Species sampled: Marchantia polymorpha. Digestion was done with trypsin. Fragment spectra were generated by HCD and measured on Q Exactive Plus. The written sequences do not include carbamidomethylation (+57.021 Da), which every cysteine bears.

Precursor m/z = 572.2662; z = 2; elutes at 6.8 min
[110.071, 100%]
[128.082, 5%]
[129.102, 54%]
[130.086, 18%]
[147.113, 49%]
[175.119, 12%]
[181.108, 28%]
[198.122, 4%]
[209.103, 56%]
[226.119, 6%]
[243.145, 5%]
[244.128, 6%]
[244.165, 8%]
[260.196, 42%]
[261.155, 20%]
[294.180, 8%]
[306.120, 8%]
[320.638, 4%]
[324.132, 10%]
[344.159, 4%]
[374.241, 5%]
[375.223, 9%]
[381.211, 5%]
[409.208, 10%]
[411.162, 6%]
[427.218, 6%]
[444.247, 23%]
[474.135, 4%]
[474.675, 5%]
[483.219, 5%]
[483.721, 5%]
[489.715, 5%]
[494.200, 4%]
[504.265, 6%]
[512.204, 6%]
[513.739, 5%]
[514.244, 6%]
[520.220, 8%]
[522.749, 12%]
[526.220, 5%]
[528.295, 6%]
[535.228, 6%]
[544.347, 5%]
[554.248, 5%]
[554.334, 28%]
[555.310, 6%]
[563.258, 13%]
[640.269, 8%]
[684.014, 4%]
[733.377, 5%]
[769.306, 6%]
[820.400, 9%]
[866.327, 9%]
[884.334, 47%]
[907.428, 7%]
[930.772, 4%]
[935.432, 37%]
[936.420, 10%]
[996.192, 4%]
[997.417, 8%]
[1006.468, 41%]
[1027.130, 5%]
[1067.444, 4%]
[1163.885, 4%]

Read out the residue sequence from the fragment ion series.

The precursor appears at m/z 572.2662 with charge 2+; its neutral mass is 1142.518 Da.

For the y series, read from the C-terminus and start from water plus a proton (19.018):
y1 147.113: +128.095 = K
y2 260.196: +113.083 = L/I
y3 375.223: +115.027 = D
y4 504.265: +129.042 = E
y6 733.377: +229.112 = a gap (could be Q + T, in either order)
y7 820.400: +87.023 = S
y8 935.432: +115.032 = D
y9 1006.468: +71.036 = A
Remainder from the last y ion to MH+: 137.06 = H

b fragments, read from the N-terminus, starting with one proton (1.007):
b2 209.103: +208.096 = a gap (could be A + H, in either order)
b3 324.132: +115.029 = D
b4 411.162: +87.030 = S
b5 512.204: +101.042 = T
b6 640.269: +128.065 = Q
b7 769.306: +129.037 = E
b8 884.334: +115.028 = D
b9 997.417: +113.083 = L/I
From the last b ion to the whole peptide (MH+, less water): 128.10 = K

HADSTQEDLK, calculated mass 1142.520 Da, is the peptide that was matched. Note that the steps do not separate L from I.

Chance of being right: 0.99
Peak assignments: y1 +K 147.113, y2 +L 260.196, y3 +D 375.223, y4 +E 504.265, y6 +TQ 733.377, y7 +S 820.400, y8 +D 935.432, y9 +A 1006.468, b2 +HA 209.103, b3 +D 324.132, b4 +S 411.162, b5 +T 512.204, b6 +Q 640.269, b6(2+) 320.638, b7 +E 769.306, b8 +D 884.334, b9 +L 997.417, y1-H2O 129.102, y1-NH3 130.086, b3-H2O 306.120, b5-H2O 494.200, b8-H2O 866.327, a2 181.108, precursor-H2O(2+) 563.258, immonium H 110.071